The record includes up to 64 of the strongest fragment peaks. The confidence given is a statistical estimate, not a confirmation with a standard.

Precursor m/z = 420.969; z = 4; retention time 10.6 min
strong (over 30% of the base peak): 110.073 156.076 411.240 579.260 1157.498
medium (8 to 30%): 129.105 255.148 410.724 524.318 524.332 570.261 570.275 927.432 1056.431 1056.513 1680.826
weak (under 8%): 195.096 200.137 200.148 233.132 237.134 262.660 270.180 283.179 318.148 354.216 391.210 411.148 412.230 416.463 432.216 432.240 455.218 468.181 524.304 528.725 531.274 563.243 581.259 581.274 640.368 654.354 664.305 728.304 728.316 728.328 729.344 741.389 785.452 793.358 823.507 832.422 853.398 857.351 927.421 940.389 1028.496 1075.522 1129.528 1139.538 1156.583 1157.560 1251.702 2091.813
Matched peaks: y1 +H = 156.076 | y2 +V = 255.148 | y3 +V = 354.216 | y4 +G = 411.240 | y5 +I = 524.318 | y5(2+) = 262.660 | b2 +AK = 200.137 | b6 = 654.354 | b7 +S = 741.389 | b9 +AD = 927.432 | b10 +E = 1056.513 | b10(2+) = 528.725 | b11 +T = 1157.498 | b11(2+) = 579.260 | b13(2+) +IG = 664.305 | y2-H2O = 237.134 | b3-CH4SO = 283.179 | b9-H2O(2+) = 455.218 | b11-H2O = 1139.538 | b11-H2O(2+) = 570.261 | a11 = 1129.528 | precursor-H2O(4+) = 416.463 | precursor = 1680.826 | internal IGV = 270.180 | internal M(ox)LG = 318.148 | imm H = 110.073
ID: AKM(ox)LGHSADETIGVVH
Certainty: very high
Modified residues: oxidation on M3; Molecular formula: C71H117N21O24S; Share of listed intensity explained: 70%; Bonds covered: 10 of 15; Protein match: E3 ubiquitin-protein ligase RNF213 (RNF213, Q63HN8); Organism: Homo sapiens; Neutral mass: 1679.847 Da; Residues whose order the peaks leave open: A1-K2, M3-H6, A8-D9

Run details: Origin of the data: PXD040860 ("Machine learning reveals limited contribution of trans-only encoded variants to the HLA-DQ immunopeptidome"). This one is from Homo sapiens. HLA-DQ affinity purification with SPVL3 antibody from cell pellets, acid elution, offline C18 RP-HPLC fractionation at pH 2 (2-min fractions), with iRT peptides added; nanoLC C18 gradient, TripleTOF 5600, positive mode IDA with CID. These peptides were analyzed without prior protease digestion. Acquired on TripleTOF 5600.